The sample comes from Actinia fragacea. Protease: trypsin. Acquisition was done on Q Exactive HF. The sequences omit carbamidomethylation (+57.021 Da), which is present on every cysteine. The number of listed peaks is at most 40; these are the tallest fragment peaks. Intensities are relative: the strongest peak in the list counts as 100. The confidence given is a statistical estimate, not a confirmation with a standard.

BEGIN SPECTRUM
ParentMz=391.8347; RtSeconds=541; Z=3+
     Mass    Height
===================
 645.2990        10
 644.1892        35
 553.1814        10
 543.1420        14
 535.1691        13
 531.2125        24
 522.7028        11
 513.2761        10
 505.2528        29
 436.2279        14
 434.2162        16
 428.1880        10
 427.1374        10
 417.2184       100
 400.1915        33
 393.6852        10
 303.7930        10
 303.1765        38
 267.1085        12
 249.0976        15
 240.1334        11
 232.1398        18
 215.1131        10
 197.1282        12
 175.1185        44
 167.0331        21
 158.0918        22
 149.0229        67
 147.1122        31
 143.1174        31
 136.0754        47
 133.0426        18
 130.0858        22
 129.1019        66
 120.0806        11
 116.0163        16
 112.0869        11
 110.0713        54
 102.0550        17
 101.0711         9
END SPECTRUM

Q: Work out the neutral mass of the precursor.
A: Result 1172.482 Da; calc: (m/z − 1.00728) × 3.

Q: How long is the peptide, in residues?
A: The peptide has 10 residues.

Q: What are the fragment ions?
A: 175.1185 [y1 +R]; 232.1398 [y2 +G]; 303.1765 [y3 +A]; 417.2184 [y4 +N]; 267.1085 [b2 +EH]; 427.1374 [b3 +C]; 644.1892 [b5 +CG]; 158.0918 [y1-NH3]; 215.1131 [y2-NH3]; 400.1915 [y4-NH3]; 513.2761 [y5-NH3]; 249.0976 [b2-H2O]; 102.0550 [a1]; 110.0713 [H immonium]; 112.0869 [R-NH3 immonium]; 133.0426 [C(cam) immonium]

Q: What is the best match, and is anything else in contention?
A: EHCCGLNAGR (99%)

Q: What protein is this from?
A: Malate synthase (LOC116307235, A0A6P8J861, Actinia tenebrosa), residues 326 to 335.

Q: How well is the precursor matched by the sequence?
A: Theory gives m/z 391.8344; the error is then +0.6 ppm.

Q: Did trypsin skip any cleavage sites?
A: The peptide contains none.

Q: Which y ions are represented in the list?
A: y1, y2, y3 and y4.